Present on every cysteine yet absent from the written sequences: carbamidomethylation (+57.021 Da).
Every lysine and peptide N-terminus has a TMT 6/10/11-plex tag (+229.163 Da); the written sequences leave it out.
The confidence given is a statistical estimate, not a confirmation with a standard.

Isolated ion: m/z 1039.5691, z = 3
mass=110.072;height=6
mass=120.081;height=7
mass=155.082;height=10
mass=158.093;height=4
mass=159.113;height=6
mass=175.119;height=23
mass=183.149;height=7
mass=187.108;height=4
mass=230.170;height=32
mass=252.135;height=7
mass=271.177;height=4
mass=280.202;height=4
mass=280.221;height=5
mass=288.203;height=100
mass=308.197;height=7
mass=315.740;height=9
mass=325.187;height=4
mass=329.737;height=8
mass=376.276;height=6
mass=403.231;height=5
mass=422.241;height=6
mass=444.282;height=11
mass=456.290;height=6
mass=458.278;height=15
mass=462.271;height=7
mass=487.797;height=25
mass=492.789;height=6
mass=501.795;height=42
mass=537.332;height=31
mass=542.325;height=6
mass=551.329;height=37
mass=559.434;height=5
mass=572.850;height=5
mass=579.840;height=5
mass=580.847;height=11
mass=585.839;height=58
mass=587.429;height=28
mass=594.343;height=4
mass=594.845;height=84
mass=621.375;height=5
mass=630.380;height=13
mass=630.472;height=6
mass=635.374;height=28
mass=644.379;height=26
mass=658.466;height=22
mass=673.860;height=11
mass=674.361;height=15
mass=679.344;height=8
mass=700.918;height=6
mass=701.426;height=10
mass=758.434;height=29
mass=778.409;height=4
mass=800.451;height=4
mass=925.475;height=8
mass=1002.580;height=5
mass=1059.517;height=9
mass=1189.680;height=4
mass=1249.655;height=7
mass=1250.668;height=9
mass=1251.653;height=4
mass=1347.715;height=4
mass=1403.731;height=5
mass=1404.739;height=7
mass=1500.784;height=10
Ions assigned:
175.119,y1
288.203,y2
403.231,y3
679.344,y5
778.409,y6
925.475,y7
1249.655,y10
673.860,y11^2
1403.731,y12
1500.784,y13
587.429,b1
658.466,b2
329.737,b2^2
458.278,b4^2
1002.580,b5
501.795,b5^2
551.329,b6^2
594.845,b7^2
644.379,b8^2
700.918,b9^2
758.434,b10^2
158.093,y1-NH3
271.177,y2-NH3
492.789,b5-H2O^2
542.325,b6-H2O^2
585.839,b7-H2O^2
635.374,b8-H2O^2
800.451,b11-NH3^2
559.434,a1
630.472,a2
155.082,internal PG
159.113,internal SV-CO
187.108,internal SV
252.135,internal PGP
308.197,internal PPI
325.187,internal PIN
422.241,internal PPIN
462.271,internal PGPPI
120.081,Imm-F
230.170,intact tag
674.361,y11^2 13C
1250.668,y10 13C
1404.739,y12 13C
Candidates:
1) KAPCSVSVLDTPGPPINFVFEDIR [confident]
Modifications: only the fixed ones; Calculated monoisotopic mass: 3115.6782 Da; Share of listed intensity explained: 80%; From protein: Titin (Ttn, A2ASS6); Cleavage: one end was not made by the enzyme; Stretches of unproven order: P3-C4, P15-N17, F20-E21

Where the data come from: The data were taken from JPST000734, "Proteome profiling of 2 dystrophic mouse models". Source organism: Mus musculus. Conditions of this sample: strain: C57BL/6 background; material: tibialis anterior muscle; health: mixed: healthy and Duchenne muscular dystrophy models; time: 80 weeks of age; multiplexed genotypes: wild type, mdx, mdx52 (3 mice each); fraction: IEF fraction 58. Enzymatic digestion was performed using trypsin. Fragmentation was carried out by HCD, with Q Exactive as the instrument.